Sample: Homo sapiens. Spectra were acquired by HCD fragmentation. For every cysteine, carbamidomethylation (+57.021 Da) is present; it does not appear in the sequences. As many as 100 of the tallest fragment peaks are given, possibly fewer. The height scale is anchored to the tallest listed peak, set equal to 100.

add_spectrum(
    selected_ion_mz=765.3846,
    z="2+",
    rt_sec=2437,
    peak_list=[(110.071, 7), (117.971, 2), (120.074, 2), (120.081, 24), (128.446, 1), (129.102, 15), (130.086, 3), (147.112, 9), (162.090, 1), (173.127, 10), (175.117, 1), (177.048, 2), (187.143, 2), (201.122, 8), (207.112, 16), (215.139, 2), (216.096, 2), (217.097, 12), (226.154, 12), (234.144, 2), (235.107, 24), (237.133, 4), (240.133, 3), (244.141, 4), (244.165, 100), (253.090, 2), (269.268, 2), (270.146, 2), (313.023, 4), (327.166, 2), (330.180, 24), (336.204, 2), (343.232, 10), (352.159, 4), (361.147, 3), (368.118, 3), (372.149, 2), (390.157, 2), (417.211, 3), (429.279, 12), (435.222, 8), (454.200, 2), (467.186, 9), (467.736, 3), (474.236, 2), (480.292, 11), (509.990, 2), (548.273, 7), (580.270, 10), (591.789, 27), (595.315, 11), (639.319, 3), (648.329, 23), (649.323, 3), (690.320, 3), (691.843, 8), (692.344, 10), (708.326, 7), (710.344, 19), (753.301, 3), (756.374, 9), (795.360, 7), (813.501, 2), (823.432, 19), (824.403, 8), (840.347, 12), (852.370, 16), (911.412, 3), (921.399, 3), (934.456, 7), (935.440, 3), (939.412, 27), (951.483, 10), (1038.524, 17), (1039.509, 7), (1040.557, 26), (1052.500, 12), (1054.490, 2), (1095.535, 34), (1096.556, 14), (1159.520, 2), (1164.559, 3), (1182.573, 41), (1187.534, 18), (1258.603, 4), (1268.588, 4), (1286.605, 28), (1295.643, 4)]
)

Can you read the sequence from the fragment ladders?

The precursor is at m/z 765.3846, its charge is 2+, and its neutral mass is 1528.755 Da.

Reading from the C-terminal end, the y series starts at water plus a proton (19.018):
y1 147.112: +128.094 = K
y2 244.165: +97.053 = P
y3 343.232: +99.067 = V
y4 480.292: +137.060 = H
y5 595.315: +115.023 = D
y6 710.344: +115.029 = D
y7 823.432: +113.088 = L/I
y8 951.483: +128.051 = Q
y9 1038.524: +87.041 = S
y10 1095.535: +57.011 = G
y11 1182.573: +87.038 = S
y12 1295.643: +113.070 = L/I
Going from the last y ion to the whole peptide (MH+): 234.12 = a gap that may be A + Y, or F + S, or H + P (this step gives no order)

b series, read from the N-terminus, beginning at a proton (1.007):
b2 235.107: +234.100 = a gap that may be A + Y, or F + S, or H + P (this step gives no order)
b4 435.222: +200.115 = a gap that may be L/I + S, or T + V (this step gives no order)
b? 935.440: +500.218 = an unresolved gap
b? 1187.534: +252.094 = a gap that may be D + H (this step gives no order)
b? 1286.605: +99.071 = V
Spacing between the final b ion and MH+ minus water: 225.15 = a gap that may be K + P (this step gives no order)

These steps get as far as (234.100 Da)LSGSQLDDHVPK, leaving the gaps open. Leu and Ile weigh the same, so both are written L.

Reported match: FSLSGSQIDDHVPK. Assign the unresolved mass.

234.100 = FS (calculated 234.100)
Whole peptide: calculated 1528.752 Da, measured 1528.755.

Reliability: 99%
Peak labels: 147.11 y1, 244.17 y2, 343.23 y3, 480.29 y4, 595.32 y5, 710.34 y6, 823.43 y7, 951.48 y8, 1038.52 y9, 1095.54 y10, 548.27 y10^2+, 1182.57 y11, 591.79 y11^2+, 1295.64 y12, 648.33 y12^2+, 691.84 y13^2+, 235.11 b2, 435.22 b4, 935.44 b9, 1187.53 b11, 1286.61 b12, 129.10 y1-H2O, 130.09 y1-NH3, 226.15 y2-H2O, 934.46 y8-NH3, 467.74 y8-NH3^2+, 1164.56 y11-H2O, 639.32 y12-H2O^2+, 217.10 b2-H2O, 330.18 b3-H2O, 417.21 b4-H2O, 474.24 b5-H2O, 1268.59 b12-H2O, 207.11 a2, 1258.60 a12, 756.37 prec-H2O^2+, 173.13 internal SL-CO, 201.12 internal SL, 216.10 internal SQ, 237.13 internal HV, 253.09 internal DH, 352.16 internal DHV, 368.12 internal DDH, 467.19 internal DDHV, 110.07 immonium H, 120.08 immonium F, 692.34 y13^2+ M+1